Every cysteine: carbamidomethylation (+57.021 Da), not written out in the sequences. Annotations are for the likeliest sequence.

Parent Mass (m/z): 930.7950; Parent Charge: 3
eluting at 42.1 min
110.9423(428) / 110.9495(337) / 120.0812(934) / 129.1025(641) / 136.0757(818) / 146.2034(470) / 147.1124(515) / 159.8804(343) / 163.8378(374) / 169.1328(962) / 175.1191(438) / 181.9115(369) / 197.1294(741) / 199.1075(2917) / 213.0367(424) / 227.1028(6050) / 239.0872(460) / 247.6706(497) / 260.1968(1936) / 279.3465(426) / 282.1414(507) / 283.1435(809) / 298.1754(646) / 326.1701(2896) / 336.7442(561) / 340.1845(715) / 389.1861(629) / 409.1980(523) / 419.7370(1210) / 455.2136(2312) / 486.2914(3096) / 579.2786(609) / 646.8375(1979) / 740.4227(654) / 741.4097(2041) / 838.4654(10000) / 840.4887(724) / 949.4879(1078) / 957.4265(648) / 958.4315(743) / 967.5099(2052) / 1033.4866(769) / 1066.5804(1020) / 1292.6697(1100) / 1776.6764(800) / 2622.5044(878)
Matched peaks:
147.1124  y1 +K
260.1968  y2 +L
486.2914  y4 +PE
741.4097  y7 +PSA
838.4654  y8 +P
419.7370  y8++
967.5099  y9 +E
1066.5804  y10 +V
1292.6697  y12 +PE
646.8375  y12++
389.1861  b3 +M[Oxidation]LQ
129.1025  y1-H2O
197.1294  b2-CH4SO
957.4265  b8-H2O
199.1075  internal TP
227.1028  internal EP
298.1754  internal PVT
326.1701  internal EPV
340.1845  internal PEL
455.2136  internal EEPV
579.2786  internal PPSAPE
958.4315  b8-H2O 13C
Sequence: M[Oxidation]LQTLNEEPVTPEPEVEPPSAPELK - probable
Modified residues: oxidation on M1
Formula: C122H196N28O44S
Intensity explained: 75%
Species: Homo sapiens
Precursor neutral mass: 2789.363 Da
Order not shown by the fragments: M1-Q3, T4-E13, P14-E15, P19-A21, P22-E23

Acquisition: Organism(s): Homo sapiens. The experiment used HCD for fragmentation.